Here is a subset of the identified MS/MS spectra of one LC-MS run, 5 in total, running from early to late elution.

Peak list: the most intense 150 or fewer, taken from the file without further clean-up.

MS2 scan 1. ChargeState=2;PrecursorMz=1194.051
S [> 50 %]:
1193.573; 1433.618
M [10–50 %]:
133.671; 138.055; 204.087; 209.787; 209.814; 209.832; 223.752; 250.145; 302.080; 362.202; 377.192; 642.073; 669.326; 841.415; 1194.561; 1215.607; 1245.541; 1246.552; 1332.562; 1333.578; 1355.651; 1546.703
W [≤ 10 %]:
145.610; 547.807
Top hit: IVDDNGNLLTSSGGSNSSSGYNTK
Posterior probability: 0.90
Other contenders: -
Backbone bonds with an ion: 6 of 23
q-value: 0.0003
Observed mass: 2386.087 Da
Order taken from the database: I1-L8, S12-S18, S19-Y21, N22-K24
Ion assignments:
- 362.20: y3
- 669.33: y6
- 1245.54: y13
- 1332.56: y14
- 1433.62: y15
- 1546.70: y16
- 841.42: b8
- 1246.55: y13 isotope

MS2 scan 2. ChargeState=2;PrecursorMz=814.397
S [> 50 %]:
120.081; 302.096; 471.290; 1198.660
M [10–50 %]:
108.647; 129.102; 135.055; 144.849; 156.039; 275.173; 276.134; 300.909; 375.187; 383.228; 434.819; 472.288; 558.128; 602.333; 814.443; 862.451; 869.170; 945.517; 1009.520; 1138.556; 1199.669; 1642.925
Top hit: VDFQEFM[Oxidation]IMPVGAK
Posterior probability: 0.85
Other contenders: -
Backbone bonds with an ion: 6 of 13
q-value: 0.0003
Observed mass: 1626.779 Da
Order taken from the database: V1-Q4, M7-I8, P10-V11, G12-K14
Ion assignments:
- 275.17: y3
- 471.29: y5
- 602.33: y6
- 862.45: y8
- 1009.52: y9
- 1138.56: y10
- 129.10: y1-H2O
- 945.52: y9-CH4SO
- 276.13: internal FQ
- 120.08: F immonium

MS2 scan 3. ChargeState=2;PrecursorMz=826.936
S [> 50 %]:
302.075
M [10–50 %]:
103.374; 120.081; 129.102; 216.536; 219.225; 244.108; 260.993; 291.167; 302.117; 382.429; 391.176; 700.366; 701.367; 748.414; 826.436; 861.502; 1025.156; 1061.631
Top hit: GWFNSSLITSVAVSGK
Posterior probability: 0.90
Other contenders: -
Backbone bonds with an ion: 6 of 15
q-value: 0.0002
Protein's organism: Liquorilactobacillus hordei
Observed mass: 1651.857 Da
Order taken from the database: G1-W2, N4-S5, S6-L7, T9-V13, S14-K16
Ion assignments:
- 291.17: y3
- 748.41: y8
- 861.50: y9
- 1061.63: y11
- 244.11: b2
- 391.18: b3
- 129.10: y1-H2O
- 120.08: F immonium

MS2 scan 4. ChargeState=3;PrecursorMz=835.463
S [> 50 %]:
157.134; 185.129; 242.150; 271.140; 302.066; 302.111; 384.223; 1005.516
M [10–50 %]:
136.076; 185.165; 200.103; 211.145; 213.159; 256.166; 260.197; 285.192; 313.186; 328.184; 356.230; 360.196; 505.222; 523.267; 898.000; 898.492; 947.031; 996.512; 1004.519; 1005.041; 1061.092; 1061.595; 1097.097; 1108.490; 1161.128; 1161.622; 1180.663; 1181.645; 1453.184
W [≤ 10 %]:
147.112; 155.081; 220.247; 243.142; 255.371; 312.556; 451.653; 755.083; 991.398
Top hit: IAGAALDVLDSGQIHTIQEIQALK
Posterior probability: 0.90
Other contenders: -
Backbone bonds with an ion: 9 of 23
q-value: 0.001
Protein's organism: Liquorilactobacillus hordei
Observed mass: 2503.367 Da
Order taken from the database: I1-A2, V8-I14, H15-A22
Ion assignments:
- 147.11: y1
- 260.20: y2
- 1180.66: y10
- 947.03: y17++
- 1004.52: y18++
- 1061.09: y19++
- 755.08: y21+++
- 185.13: b2
- 242.15: b3
- 313.19: b4
- 384.22: b5
- 157.13: a2
- 285.19: a4
- 356.23: a5
- 200.10: internal AGA
- 256.17: internal AAL
- 271.14: internal AGAA
- 328.18: internal LDV
- 1061.60: y19++ isotope

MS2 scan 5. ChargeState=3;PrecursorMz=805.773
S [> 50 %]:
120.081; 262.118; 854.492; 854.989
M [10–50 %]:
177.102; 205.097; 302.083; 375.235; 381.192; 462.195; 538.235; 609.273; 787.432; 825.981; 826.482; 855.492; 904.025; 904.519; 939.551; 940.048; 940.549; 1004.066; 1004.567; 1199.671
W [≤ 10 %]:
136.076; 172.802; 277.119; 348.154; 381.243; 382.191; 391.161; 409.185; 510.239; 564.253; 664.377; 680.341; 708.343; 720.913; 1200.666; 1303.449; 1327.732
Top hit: FGGFEAVGPILQGLNKPISDLSR
Posterior probability: 0.99
Other contenders: -
Backbone bonds with an ion: 12 of 22
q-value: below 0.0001
Protein's organism: Liquorilactobacillus hordei
Observed mass: 2414.297 Da
Order taken from the database: F1-G2, P9-I10, G13-K16, P17-D20, L21-R23
Ion assignments:
- 375.24: y3
- 787.43: y7
- 1199.67: y11
- 1327.73: y12
- 664.38: y12++
- 720.91: y13++
- 825.98: y15++
- 854.49: y16++
- 904.03: y17++
- 939.55: y18++
- 1004.07: y19++
- 205.10: b2
- 262.12: b3
- 409.19: b4
- 538.24: b5
- 609.27: b6
- 708.34: b7
- 177.10: a2
- 381.19: a4
- 680.34: a7
- 277.12: internal FE
- 348.15: internal FEA
- 391.16: internal GGFE
- 120.08: F immonium
- 382.19: a4 isotope
- 826.48: y15++ isotope
- 854.99: y16++ isotope
- 855.49: y16++ 2nd isotope
- 904.52: y17++ isotope
- 940.05: y18++ isotope
- 940.55: y18++ 2nd isotope
- 1004.57: y19++ isotope
- 1200.67: y11 isotope

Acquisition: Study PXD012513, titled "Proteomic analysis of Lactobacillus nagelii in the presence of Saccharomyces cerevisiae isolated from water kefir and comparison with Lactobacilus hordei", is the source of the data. Enzyme used for proteolysis: trypsin. Run on Q Exactive HF, fragmented with HCD.